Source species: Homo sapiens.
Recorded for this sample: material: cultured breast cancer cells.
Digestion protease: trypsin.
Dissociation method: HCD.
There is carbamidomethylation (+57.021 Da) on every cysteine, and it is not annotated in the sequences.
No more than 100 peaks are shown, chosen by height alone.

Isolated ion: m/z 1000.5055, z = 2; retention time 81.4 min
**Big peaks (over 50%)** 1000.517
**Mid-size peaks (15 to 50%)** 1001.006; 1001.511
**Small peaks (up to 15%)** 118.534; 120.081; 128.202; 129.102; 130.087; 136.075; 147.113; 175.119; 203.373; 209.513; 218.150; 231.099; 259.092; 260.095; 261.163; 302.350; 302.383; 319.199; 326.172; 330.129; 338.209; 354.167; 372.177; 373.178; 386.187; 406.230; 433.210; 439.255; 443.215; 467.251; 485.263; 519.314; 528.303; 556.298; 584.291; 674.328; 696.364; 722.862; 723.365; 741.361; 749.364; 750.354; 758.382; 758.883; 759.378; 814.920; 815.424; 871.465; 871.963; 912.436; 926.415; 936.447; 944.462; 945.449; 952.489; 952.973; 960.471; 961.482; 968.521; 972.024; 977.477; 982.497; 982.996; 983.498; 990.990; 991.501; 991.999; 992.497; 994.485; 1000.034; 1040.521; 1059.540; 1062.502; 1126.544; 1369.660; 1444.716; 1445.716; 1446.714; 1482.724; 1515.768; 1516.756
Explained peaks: 147.113 y1; 218.150 y2; 319.199 y3; 406.230 y4; 519.314 y5; 960.471 y8; 1059.540 y9; 674.328 y11(2+); 1444.716 y12; 722.862 y12(2+); 1515.768 y13; 758.382 y13(2+); 814.920 y14(2+); 871.465 y15(2+); 259.092 b2; 372.177 b3; 485.263 b4; 556.298 b5; 741.361 b12(2+); 129.102 y1-18; 130.087 y1-17; 354.167 b3-18; 467.251 b4-18; 231.099 a2; 528.303 a5; 991.501 prec-18(2+); 386.187 internal PCK; 136.075 Imm-Y; 260.095 b2 iso1; 373.178 b3 iso1; 723.365 y12(2+) iso1; 758.883 y13(2+) iso1; 759.378 y13(2+) iso2; 815.424 y14(2+) iso1; 961.482 y8 iso1; 991.999 prec-18(2+) iso1; 992.497 prec-18(2+) iso2; 1445.716 y12 iso1; 1446.714 y12 iso2
Candidate: EEIIAPCKVYYDISTAK
Probability: 0.99
Elemental formula: C90H142N20O29S
Precursor error: -0.4 ppm
Bond coverage: 12 of 16
From protein: Rho-associated protein kinase 2 (ROCK2, O75116)
Location: 1309-1325
Species: Homo sapiens